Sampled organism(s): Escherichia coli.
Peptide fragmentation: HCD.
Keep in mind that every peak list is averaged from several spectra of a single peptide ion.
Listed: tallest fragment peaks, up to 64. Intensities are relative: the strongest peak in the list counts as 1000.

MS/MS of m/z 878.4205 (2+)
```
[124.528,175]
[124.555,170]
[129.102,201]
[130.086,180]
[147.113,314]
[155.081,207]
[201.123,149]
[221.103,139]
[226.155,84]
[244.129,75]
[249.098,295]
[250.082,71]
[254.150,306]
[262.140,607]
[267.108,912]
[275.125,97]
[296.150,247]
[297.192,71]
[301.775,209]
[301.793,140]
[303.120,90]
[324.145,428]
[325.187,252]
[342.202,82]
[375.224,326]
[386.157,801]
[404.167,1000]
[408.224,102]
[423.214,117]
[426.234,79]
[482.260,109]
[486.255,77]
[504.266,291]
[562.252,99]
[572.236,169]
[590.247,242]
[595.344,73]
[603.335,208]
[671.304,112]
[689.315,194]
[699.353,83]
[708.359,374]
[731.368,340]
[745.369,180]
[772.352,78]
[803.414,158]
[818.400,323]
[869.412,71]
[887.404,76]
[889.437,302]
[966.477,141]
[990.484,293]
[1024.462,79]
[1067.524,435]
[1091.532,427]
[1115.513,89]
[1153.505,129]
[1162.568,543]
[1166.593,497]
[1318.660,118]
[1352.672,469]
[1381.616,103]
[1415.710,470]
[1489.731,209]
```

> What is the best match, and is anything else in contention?
EHHWVTYAEVEIDK 0.99

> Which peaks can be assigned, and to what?
404.167 [b3], 267.108 [b2], 386.157 [b3-H2O], 262.140 [y2], 1166.593 [y10], 1352.672 [y11], 1067.524 [y9], 324.145 [int(HW)], 375.224 [y3], 147.113 [y1], 249.098 [b2-H2O], 504.266 [y4], 296.150 [int(HW-CO)], 590.247 [b4], 1489.731 [y12], 603.335 [y5], 129.102 [y1-H2O], 689.315 [b5], 130.086 [y1-NH3], 745.369 [y12 2+], 572.236 [b4-H2O], 803.414 [y7], 201.123 [int(VT)], 966.477 [y8], 1153.505 [b9], 423.214 [int(HWV)], 671.304 [b5-H2O], 1381.616 [b11], 562.252 [a4], 275.125 [int(HH)], 342.202 [int(VEI)], 1024.462 [b8], 772.352 [b6-H2O], 486.255 [y4-H2O], 244.129 [y2-H2O], 869.412 [prec-H2O 2+]

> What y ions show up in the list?
y1, y2, y3, y4, y5, y7, y8, y9, y10, y11 and y12.

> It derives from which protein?
Dihydroneopterin triphosphate 2'-epimerase (folX, P0AC19), residues 89 to 102.